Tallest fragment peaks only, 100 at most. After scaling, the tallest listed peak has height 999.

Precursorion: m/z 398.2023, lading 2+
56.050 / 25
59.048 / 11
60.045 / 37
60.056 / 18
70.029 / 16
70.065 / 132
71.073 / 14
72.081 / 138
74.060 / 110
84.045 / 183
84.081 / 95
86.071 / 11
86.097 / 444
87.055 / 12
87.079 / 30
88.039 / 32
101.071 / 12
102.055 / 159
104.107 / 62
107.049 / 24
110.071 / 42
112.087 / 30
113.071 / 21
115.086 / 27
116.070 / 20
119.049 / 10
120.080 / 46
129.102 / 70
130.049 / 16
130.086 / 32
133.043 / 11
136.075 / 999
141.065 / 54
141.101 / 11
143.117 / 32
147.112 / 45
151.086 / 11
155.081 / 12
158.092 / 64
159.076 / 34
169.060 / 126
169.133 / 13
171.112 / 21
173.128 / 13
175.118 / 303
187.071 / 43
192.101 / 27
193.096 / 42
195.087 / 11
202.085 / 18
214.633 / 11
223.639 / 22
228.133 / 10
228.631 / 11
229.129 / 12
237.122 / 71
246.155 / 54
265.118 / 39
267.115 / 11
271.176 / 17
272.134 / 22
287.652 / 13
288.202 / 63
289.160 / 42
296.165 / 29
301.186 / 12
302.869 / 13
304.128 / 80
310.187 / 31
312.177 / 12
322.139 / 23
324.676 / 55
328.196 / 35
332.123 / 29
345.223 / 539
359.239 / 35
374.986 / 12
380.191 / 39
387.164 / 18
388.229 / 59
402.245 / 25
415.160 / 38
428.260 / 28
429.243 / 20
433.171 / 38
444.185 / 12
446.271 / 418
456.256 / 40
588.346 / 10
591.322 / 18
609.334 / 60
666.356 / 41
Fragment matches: immonium T = 74.060 | immonium E-H2O = 84.045 | immonium L/I = 86.097 | a_1 = 102.055 | immonium R-NH3 = 112.087 | immonium Y = 136.075 | internal GL-CO = 143.117 | y_1-NH3 = 158.092 | a_2 = 159.076 | b_2-H2O = 169.060 | internal GL = 171.112 | y_1 = 175.118 | b_2 = 187.071 | y_4-H2O²⁺ = 214.633 | y_4²⁺ = 223.639 | internal YT-CO = 237.122 | internal YT = 265.118 | y_2-NH3 = 271.176 | y_2 = 288.202 | y_5-H2O²⁺ = 296.165 | a_3 = 322.139 | y_6-H2O²⁺ = 324.676 | y_3-NH3 = 328.196 | b_3-H2O = 332.123 | y_3 = 345.223 | y_4-H2O = 428.260 | y_4-NH3 = 429.243 | b_4-H2O = 433.171 | y_4 = 446.271 | y_5-H2O = 591.322 | y_5 = 609.334 | y_6 = 666.356
Proposed sequence: EGYTGLR
Probability: 0.99
PTMs: none; Chemical formula: C34H54N10O12; Bonds covered: 6 of 6; Protein: Laminin subunit beta-2 (Lamb2, Q61292); Organism: Mus musculus; Order not shown by the fragments: none

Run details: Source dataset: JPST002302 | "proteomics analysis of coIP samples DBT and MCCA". The sample is from Mus musculus. Digestion: trypsin. These are HCD spectra acquired on Q Exactive.